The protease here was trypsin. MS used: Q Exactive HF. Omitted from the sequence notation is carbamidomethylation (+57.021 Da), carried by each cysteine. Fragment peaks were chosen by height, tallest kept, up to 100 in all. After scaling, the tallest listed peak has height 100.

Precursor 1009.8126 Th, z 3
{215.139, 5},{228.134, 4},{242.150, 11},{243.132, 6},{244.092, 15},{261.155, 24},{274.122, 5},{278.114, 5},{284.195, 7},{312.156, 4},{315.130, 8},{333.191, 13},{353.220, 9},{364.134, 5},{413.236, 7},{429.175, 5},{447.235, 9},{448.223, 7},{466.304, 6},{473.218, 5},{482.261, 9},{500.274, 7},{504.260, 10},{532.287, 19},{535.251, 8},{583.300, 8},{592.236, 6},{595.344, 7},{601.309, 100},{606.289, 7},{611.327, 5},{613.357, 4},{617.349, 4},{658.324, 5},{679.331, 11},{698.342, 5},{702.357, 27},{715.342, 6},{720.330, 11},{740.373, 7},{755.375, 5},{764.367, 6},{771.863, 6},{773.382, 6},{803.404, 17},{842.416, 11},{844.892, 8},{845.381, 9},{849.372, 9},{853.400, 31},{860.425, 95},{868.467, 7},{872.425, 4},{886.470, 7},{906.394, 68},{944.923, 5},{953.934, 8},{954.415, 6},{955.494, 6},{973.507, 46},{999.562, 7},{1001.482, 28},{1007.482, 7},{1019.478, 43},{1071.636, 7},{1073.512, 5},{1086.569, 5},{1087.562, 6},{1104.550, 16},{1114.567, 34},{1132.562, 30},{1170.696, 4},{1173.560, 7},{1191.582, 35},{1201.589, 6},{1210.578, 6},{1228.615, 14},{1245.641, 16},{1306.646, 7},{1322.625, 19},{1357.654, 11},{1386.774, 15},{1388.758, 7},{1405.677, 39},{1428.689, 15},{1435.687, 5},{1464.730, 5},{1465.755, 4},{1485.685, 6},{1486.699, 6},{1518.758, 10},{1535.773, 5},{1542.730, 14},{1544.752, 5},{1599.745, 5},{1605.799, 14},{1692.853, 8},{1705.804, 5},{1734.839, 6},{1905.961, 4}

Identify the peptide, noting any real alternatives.
GVFHGLENFINEANYMSMIGTTPGWGGK
Match confidence: secure, 99%

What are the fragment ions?
  261.155 y3
  447.235 y4
  504.260 y5
  601.309 y6
  702.357 y7
  803.404 y8
  860.425 y9
  973.507 y10
  1104.550 y11
  1191.582 y12
  1322.625 y13
  1485.685 y14
  611.327 b6
  740.373 b7
  1001.482 b9
  1114.567 b10
  1228.615 b11
  1357.654 b12
  679.331 b12 2+
  1428.689 b13
  1542.730 b14
  771.863 b14 2+
  1705.804 b15
  853.400 b15 2+
  842.416 y9-H2O
  955.494 y10-H2O
  606.289 b11-NH3 2+
  844.892 b15-NH3 2+
  1086.569 a10
  215.139 internal LE-CO
  228.134 internal IN
  243.132 internal LE
  244.092 internal EN
  278.114 internal NY
  315.130 internal NEA
  429.175 internal NEAN
  1486.699 y14 13C

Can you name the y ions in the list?
y3, y4, y5, y6, y7, y8, y9, y10, y11, y12, y13 and y14.